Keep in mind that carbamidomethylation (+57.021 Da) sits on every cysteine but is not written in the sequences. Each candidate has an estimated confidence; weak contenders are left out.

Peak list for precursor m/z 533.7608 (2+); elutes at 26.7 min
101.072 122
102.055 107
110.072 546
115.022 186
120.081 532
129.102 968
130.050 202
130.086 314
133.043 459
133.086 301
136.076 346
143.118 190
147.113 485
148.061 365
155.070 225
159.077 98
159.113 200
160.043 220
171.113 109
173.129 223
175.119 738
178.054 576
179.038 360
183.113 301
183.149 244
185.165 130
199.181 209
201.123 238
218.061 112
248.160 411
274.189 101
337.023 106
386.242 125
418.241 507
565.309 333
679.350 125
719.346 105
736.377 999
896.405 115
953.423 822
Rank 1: LGCGNFGSVR
Confidence: 0.99
Not ruled out: none found
Chemical formula: C44H71N15O14S; Monoisotopic mass: 1065.5026 Da; Precursor mass error: +4.2 ppm; Intensity explained: 40%; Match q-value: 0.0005; Protein match: Tyrosine-protein kinase ZAP-70 (Zap70, P43404); Residues: 343-352; Observed mass: 1065.507 Da; Peptide ends: one end was not made by the enzyme; Order not fixed by the main ion series: G7-S8
What each peak is: {"175.119": "y_1", "274.189": "y_2", "418.241": "y_4", "565.309": "y_5", "679.350": "y_6", "736.377": "y_7", "896.405": "y_8", "953.423": "y_9", "171.113": "b_2", "719.346": "y_7-NH3", "143.118": "a_2", "120.081": "imm F", "133.043": "imm C(cam)"}

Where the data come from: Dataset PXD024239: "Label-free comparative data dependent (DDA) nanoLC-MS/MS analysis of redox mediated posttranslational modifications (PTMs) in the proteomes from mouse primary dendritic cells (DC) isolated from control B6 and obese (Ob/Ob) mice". The sample analysed here came from Mus musculus. Proteolysis was carried out with trypsin. Which instrument? Q Exactive HF.